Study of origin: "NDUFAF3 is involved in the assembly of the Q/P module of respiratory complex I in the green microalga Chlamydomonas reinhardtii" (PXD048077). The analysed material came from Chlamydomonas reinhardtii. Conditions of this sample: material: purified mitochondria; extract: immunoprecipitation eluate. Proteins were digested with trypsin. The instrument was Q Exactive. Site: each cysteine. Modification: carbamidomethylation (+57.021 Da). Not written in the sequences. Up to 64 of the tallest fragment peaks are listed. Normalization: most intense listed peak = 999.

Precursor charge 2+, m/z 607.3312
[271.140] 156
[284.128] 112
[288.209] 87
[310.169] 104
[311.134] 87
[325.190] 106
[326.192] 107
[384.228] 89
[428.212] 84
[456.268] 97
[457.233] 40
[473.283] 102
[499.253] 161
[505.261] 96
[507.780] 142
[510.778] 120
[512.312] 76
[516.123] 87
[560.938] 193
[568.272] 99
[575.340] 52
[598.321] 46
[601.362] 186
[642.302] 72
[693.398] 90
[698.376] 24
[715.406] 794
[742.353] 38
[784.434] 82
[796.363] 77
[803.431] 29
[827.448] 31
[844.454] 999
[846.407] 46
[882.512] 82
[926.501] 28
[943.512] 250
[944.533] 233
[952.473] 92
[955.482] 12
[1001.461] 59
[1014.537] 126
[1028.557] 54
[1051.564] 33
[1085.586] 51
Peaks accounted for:
- 601.362: y5+
- 715.406: y6+
- 844.454: y7+
- 943.512: y8+
- 1014.537: y9+
- 507.780: y9++
- 1085.586: y10+
- 271.140: b4+
- 499.253: b6+
- 512.312: y4-H2O+
- 698.376: y6-NH3+
- 926.501: y8-NH3+
- 598.321: precursor-H2O++
- 428.212: NAEI internal
Call: AGAAVENAEIIR, 99%
Monoisotopic mass: 1212.6463 Da
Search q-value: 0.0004
Protein match: Mitochondrial proton/calcium exchanger protein (CHLRE_15g639150v5, A0A2K3CWS2)
Observed mass: 1212.648 Da
Residues the ladder does not order: A1-G2, A8-R12